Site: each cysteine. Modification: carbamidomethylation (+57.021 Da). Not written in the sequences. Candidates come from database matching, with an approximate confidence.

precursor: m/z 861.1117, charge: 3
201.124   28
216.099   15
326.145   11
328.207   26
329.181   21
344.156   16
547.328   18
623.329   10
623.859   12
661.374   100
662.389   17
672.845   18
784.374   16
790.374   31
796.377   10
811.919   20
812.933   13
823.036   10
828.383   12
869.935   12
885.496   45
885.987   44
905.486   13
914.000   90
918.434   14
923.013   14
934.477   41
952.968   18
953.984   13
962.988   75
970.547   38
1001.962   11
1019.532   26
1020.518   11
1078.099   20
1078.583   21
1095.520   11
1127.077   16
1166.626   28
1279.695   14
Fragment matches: y_6 = 661.374; y_18-H3PO4^2+ = 914.000; y_18^2+ = 962.988; y_17-H3PO4^2+ = 885.496; y_17^2+ = 934.477; y_19-H3PO4^2+ = 970.547; b_2 = 201.124; y_19^2+ = 1019.532; b_3 = 329.181; y_12^2+ = 672.845; int QSQ = 344.156; y_21^2+ = 1127.077; int QS = 216.099; y_18-H2O^2+ = 953.984; y_12-H3PO4^2+ = 623.859; int QSQ-H2O = 326.145; y_10 = 1095.520
Candidates: {"TVQSQIGPPLTDSR[Label:13C(6)]PLGS[Phospho]PPNATR[Label:13C(6)]": "90%"}
Chemical formula: C94[13C]12H178N33O39P
Calculated mass: 2580.3100 Da
Explained intensity: 59%
Cleavages seen: 8 of 23
Protein: PHD finger protein 12 (PHF12, Q96QT6)
Organism: Homo sapiens
Residues whose order the peaks leave open: T1-V2, S4-Q5, P8-D12, S13-R14, P15-S18, P19-R24

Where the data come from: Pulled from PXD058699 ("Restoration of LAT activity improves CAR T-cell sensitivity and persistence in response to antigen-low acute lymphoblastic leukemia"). Sample origin: Homo sapiens. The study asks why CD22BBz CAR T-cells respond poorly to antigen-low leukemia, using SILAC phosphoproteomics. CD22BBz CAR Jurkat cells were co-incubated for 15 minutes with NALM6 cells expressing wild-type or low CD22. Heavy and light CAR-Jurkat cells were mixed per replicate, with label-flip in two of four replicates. Recorded for this sample: strain: Jurkat (CD22BBz CAR clone) co-incubated with NALM6; material: cells; time: 15 min co-incubation; extract: phosphopeptides (TiO2 and Fe-NTA enrichment); fraction: high pH fraction 5. Digestion of the proteins employed trypsin. Fragmentation was carried out by HCD, with Q Exactive HF-X as the instrument.